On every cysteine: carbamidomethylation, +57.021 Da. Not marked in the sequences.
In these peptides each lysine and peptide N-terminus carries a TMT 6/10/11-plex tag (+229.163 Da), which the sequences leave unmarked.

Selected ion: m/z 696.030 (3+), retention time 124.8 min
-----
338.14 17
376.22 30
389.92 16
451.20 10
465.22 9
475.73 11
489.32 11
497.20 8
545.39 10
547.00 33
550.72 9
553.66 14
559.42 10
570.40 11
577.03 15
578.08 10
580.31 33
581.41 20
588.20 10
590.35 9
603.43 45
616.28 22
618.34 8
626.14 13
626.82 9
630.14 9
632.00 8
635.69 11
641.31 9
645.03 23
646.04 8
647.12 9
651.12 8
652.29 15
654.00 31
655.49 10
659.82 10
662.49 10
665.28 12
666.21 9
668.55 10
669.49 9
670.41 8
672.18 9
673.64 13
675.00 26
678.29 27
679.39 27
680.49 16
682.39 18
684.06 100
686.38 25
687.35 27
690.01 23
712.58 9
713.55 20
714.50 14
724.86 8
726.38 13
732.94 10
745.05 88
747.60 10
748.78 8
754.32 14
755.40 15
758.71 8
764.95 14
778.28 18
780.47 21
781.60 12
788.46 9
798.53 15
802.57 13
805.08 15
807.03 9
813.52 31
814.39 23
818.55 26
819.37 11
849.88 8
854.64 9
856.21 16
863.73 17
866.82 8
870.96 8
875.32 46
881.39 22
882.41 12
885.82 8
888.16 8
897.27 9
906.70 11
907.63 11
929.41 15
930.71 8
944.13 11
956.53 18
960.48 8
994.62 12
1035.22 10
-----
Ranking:
#1 EGDPGIMYLTTVELYR, 0.90
Mods: only the fixed ones
Calculated monoisotopic mass: 2085.0655 Da
Bond coverage: 10 of 15
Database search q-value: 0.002
Protein match: Kinesin-like protein KIF18B (KIF18B, Q86Y91)
Protein positions: 123-138
Protein's organism: Homo sapiens
Precursor neutral mass: 2085.068 Da
Stretches of unproven order: E1-I6
Assigned peaks:
338.14  y2
451.20  y3
580.31  y4
679.39  y5
780.47  y6
881.39  y7
994.62  y8
798.53  b6
929.41  b7
547.00  b8++
603.43  b9++
654.00  b10++
818.55  b13++
875.32  b14++
956.53  b15++
745.05  b12-H2O++
645.03  y10++ or b10-H2O++
781.60  y6 iso1
882.41  y7 iso1

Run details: Sampled organism(s): Homo sapiens. Experimental condition: fraction: 2. Digestion was done with trypsin. The spectra come from Orbitrap Fusion Lumos, and fragmentation was by CID. Fragment masses are of low resolution, good to about 0.5 m/z.